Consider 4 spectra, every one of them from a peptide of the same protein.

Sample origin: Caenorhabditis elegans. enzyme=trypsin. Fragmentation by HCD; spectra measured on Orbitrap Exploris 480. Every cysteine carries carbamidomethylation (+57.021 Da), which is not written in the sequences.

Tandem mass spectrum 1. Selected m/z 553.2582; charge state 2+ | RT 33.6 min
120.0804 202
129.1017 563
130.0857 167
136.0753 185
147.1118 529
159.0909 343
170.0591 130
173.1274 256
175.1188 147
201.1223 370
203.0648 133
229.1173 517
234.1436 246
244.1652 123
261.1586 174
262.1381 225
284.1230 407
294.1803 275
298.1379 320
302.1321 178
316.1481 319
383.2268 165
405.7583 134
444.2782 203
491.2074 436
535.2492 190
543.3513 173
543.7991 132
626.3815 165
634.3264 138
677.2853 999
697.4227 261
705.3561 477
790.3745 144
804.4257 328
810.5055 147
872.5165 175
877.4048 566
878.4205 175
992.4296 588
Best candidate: IDSIWGGDDK
Reliability: 90%
Fragment annotation: 129.1017 y1-H2O, 130.0857 y1-NH3, 147.1118 y1, 159.0909 Imm-W, 201.1223 a2, 203.0648 int(DS), 229.1173 b2, 262.1381 y2, 298.1379 b3-H2O, 316.1481 b3, 491.2074 y5, 677.2853 y6, 790.3745 y7, 877.4048 y8, 992.4296 y9

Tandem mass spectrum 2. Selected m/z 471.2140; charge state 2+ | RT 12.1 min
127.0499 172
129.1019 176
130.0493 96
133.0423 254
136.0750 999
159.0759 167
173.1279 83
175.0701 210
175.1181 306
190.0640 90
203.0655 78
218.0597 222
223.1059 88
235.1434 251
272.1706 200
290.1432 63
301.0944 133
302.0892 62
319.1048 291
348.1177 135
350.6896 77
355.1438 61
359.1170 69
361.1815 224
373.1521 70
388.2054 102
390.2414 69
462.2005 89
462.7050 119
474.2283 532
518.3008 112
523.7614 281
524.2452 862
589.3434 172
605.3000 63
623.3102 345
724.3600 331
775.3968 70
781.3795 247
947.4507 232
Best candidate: CGTVYADR
Reliability: 90%
Fragment annotation: 133.0423 a1, 136.0750 Imm-Y, 159.0759 int(GT), 175.1181 y1, 190.0640 a2, 218.0597 b2, 290.1432 y2, 301.0944 b3-H2O, 319.1048 b3, 361.1815 y3, 462.2005 parent-H2O²⁺, 524.2452 y4, 605.3000 y5-H2O, 623.3102 y5, 724.3600 y6, 781.3795 y7

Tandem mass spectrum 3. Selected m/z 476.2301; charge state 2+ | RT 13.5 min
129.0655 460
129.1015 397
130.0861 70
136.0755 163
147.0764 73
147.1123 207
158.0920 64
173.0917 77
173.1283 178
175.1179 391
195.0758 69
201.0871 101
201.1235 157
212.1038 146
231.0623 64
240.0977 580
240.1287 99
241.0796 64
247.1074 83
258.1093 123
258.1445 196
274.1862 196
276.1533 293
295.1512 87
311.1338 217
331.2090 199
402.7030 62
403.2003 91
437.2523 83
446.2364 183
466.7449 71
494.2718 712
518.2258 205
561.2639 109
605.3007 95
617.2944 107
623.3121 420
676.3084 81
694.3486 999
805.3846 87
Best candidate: EQAEGYVR
Reliability: 99%
Fragment annotation: 136.0755 Imm-Y, 158.0920 y1-NH3, 173.0917 int(AE-CO), 175.1179 y1, 201.0871 int(AE), 240.0977 b2-H2O, 241.0796 b2-NH3, 258.1093 b2, 274.1862 y2, 311.1338 b3-H2O, 402.7030 y7-H2O²⁺, 437.2523 y3, 494.2718 y4, 605.3007 y5-H2O, 623.3121 y5, 694.3486 y6, 805.3846 y7-NH3

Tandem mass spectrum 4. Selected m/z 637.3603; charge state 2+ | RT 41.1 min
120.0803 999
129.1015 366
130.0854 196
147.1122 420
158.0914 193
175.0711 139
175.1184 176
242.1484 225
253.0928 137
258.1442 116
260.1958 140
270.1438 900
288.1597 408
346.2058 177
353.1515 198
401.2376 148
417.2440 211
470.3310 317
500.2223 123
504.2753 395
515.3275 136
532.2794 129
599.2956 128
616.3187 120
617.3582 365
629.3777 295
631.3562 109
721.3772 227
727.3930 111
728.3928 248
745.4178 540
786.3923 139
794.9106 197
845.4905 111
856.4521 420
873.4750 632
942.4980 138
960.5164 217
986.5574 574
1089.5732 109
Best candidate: SSILQQLSAAQK
Reliability: 99%
Fragment annotation: 129.1015 y1-H2O, 130.0854 y1-NH3, 147.1122 y1, 175.0711 b2, 242.1484 int(LQ), 258.1442 y2-NH3, 270.1438 b3-H2O, 346.2058 y3, 401.2376 b4, 417.2440 y4, 504.2753 y5, 617.3582 y6, 728.3928 y7-NH3, 745.4178 y7, 856.4521 y8-NH3, 873.4750 y8, 986.5574 y9

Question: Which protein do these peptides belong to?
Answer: 5'-3' exoribonuclease 1 (xrn-1, Q9BHK7).